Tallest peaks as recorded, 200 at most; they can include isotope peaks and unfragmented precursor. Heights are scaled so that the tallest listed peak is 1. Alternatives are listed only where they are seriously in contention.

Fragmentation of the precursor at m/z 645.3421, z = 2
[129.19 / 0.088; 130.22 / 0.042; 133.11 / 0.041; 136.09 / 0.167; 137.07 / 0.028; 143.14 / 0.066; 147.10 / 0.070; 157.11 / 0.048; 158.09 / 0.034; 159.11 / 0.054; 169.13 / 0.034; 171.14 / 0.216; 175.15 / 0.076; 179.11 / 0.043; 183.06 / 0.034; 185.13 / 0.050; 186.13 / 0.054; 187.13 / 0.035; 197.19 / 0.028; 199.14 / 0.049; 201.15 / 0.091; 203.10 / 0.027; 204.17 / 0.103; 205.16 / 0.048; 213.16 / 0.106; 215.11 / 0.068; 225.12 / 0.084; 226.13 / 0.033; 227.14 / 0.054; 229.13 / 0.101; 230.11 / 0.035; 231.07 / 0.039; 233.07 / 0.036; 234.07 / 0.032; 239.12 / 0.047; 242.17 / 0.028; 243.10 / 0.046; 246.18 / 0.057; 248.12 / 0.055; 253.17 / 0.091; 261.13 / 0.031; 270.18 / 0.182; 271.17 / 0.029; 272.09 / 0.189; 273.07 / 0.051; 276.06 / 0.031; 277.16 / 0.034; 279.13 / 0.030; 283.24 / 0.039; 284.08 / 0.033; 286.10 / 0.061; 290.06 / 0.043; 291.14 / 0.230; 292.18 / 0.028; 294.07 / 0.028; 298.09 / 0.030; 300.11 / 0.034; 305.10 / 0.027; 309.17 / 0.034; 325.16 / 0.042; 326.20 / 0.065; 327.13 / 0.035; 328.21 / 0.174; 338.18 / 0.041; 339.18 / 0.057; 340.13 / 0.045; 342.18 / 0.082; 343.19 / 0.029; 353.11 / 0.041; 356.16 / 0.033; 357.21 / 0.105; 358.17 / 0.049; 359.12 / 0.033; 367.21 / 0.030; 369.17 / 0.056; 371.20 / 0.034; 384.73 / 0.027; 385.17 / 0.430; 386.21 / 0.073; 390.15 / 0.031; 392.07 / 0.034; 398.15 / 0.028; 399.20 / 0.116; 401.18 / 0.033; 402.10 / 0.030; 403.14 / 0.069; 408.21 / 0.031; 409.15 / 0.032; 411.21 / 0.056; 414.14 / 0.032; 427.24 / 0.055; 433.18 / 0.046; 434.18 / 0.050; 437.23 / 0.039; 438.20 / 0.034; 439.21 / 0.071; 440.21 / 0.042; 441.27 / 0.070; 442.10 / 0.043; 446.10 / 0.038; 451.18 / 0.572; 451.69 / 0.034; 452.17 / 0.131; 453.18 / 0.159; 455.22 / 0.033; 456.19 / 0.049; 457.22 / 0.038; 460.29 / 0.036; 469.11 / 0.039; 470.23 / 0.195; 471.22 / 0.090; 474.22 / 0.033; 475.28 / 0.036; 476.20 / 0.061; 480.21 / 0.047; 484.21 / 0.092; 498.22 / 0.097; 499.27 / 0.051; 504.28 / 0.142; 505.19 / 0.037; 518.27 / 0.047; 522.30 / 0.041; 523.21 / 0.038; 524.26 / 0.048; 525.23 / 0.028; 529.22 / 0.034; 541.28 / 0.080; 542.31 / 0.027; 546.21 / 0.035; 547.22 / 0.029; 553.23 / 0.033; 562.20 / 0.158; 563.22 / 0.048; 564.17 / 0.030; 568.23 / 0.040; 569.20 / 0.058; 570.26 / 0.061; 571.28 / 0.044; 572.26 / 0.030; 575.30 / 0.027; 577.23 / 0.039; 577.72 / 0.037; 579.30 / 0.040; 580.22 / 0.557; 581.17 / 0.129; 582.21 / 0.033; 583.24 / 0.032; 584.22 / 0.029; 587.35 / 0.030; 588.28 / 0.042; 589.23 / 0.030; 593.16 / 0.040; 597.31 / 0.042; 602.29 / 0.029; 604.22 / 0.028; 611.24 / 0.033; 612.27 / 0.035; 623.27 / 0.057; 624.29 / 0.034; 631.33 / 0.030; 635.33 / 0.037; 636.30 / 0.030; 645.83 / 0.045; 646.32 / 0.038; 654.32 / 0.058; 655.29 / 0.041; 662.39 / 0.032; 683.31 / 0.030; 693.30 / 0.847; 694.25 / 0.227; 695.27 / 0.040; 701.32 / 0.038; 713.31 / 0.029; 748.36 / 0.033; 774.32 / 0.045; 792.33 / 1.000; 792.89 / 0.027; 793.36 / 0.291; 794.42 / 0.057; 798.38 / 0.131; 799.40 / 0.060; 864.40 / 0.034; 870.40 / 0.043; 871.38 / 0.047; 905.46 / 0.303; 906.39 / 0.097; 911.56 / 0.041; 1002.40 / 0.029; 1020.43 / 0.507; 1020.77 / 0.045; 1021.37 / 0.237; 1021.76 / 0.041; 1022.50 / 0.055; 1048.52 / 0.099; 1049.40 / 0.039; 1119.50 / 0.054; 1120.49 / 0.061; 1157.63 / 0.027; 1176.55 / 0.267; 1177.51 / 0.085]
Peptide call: LGVDIVLEC[Carbamidomethyl]SGK, almost certain
PTMs: carbamidomethylation on C9; Molecular formula: C55H96N14O19S; Matched intensity: 45%; Cleavages seen: 11 of 11; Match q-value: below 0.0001; Organism: Trichodesmium erythraeum; Measured neutral mass: 1288.670 Da
Matched peaks:
143.14,a2
147.10,y1
171.14,b2
204.17,y2
242.17,a3
253.17,b3-NH3
270.18,b3
291.14,y3
357.21,a4
367.21,b4-H2O
385.17,b4
386.21,b4+i
451.18,y4
453.18,y8(2+)
470.23,a5
498.22,b5
562.20,y5-H2O
579.30,b6-H2O
580.22,y5
581.17,y5+i
597.31,b6
693.30,y6
694.25,y6+i
774.32,y7-H2O
792.33,y7
905.46,y8
906.39,y8+i
1020.43,y9
1119.50,y10
1176.55,y11
1177.51,y11+i

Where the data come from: The sample was taken from Trichodesmium erythraeum IMS101. Sample details: strain: IMS101. Proteolysis was carried out with trypsin. The mass spectrometer was Orbitrap Fusion. Fragment m/z values are accurate only to about 0.5.